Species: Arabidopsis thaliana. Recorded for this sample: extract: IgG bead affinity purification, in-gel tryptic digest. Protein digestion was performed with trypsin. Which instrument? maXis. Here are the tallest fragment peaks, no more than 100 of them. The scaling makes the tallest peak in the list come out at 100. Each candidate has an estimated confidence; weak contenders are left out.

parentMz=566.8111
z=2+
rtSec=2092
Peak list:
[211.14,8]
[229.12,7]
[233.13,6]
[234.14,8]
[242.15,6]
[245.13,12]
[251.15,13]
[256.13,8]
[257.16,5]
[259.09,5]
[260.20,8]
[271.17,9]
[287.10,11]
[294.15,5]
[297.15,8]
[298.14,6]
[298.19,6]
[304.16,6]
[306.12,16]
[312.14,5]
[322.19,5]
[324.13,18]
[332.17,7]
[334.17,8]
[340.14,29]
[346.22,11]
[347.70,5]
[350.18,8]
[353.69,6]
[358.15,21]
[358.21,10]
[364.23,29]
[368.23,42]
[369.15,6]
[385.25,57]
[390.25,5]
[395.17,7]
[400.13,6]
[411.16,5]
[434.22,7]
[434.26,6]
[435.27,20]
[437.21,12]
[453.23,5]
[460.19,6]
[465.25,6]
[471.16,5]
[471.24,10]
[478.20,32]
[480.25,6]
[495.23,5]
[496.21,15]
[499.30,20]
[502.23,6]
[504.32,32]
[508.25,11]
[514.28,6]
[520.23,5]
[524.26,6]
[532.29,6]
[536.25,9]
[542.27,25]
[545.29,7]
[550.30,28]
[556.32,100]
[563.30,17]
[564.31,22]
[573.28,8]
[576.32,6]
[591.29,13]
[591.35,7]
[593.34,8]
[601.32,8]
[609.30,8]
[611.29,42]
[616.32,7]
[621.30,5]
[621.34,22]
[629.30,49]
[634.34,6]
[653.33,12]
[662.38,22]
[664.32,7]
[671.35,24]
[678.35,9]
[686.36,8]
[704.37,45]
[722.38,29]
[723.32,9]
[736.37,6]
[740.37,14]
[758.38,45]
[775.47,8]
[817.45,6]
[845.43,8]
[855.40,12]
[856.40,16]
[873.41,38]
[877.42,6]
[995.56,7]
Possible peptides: {"HGYLASPFLK": 0.99}
Mods: none
Molecular formula: C55H81N13O13
Precursor error: -0.0 ppm
Share of listed intensity explained: 26%
Backbone bonds with an ion: 6 of 9
From protein: histone deacetylase (AXX17_At3g19680, A0A178V9B5)
Residues: 120-129
Organism: Arabidopsis thaliana
Explained peaks: y2 (260.20), b3-H2O (340.14), b3 (358.15), int. PFL (358.21), y3-NH3 (390.25), b8++ (437.21), b4-H2O (453.23), b4 (471.24), y4 (504.32), b5-H2O (524.26), b5 (542.27), y5 (591.35), b6-H2O (611.29), b6 (629.30), y6 (662.38), y7 (775.47), a8 (845.43), b8-H2O (855.40), b8 (873.41), y9 (995.56)